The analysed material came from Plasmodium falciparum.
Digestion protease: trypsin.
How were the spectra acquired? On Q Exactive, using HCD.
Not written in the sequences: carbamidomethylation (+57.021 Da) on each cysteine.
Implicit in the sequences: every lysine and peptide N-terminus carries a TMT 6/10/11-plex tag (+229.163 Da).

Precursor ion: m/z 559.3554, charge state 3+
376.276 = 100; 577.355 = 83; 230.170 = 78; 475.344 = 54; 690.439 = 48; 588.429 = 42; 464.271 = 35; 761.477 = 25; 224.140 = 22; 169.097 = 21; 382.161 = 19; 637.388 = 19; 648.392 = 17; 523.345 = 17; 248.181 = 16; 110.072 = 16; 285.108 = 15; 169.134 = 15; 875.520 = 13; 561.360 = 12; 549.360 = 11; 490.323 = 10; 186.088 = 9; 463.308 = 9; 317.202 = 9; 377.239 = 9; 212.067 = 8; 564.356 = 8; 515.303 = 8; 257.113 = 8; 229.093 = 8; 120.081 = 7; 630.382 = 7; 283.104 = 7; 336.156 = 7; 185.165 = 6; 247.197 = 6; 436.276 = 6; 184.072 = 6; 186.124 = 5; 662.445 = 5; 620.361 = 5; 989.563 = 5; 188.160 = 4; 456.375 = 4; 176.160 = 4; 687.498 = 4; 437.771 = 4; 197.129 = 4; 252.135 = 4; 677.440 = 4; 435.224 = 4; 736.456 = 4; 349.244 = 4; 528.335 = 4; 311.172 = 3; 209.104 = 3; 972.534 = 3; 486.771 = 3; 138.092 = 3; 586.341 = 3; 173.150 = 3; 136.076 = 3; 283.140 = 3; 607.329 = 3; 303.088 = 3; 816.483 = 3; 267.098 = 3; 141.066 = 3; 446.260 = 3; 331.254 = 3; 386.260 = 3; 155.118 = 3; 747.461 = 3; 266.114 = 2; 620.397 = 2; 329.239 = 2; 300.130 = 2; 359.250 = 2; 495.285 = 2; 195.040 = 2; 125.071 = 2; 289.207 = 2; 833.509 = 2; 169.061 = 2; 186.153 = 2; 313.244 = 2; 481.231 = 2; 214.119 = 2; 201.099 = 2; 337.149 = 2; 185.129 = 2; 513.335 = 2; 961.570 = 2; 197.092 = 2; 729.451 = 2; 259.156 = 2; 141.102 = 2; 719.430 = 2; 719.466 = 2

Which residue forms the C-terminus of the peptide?
K, lysine.

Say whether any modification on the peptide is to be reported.
Modifications to report: none.

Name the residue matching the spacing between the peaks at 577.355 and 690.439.
The gap equals 113.084 and corresponds to leucine or isoleucine (L/I), which has a residue mass of 113.084.

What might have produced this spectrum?
SFLIANNVLVK
Match confidence: 99%

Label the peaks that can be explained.
y1 at 376.276; y2 at 475.344; y3 at 588.429; y4 at 687.498; b1 at 317.202; b2 at 464.271; b3 at 577.355; b4 at 690.439; b5 at 761.477; b6 at 875.520; b7 at 989.563; y1-NH3 at 359.250; b2-H2O at 446.260; b7-NH3 at 972.534; a1 at 289.207; a2 at 436.276; a3 at 549.360; a4 at 662.445; a7 at 961.570; int(IA) at 185.129; int(AN) at 186.088; int(NV-CO) at 186.124; int(NN-CO) at 201.099; int(NV) at 214.119; int(NN) at 229.093; int(ANN) at 300.130; immonium F at 120.081; tag ion at 230.170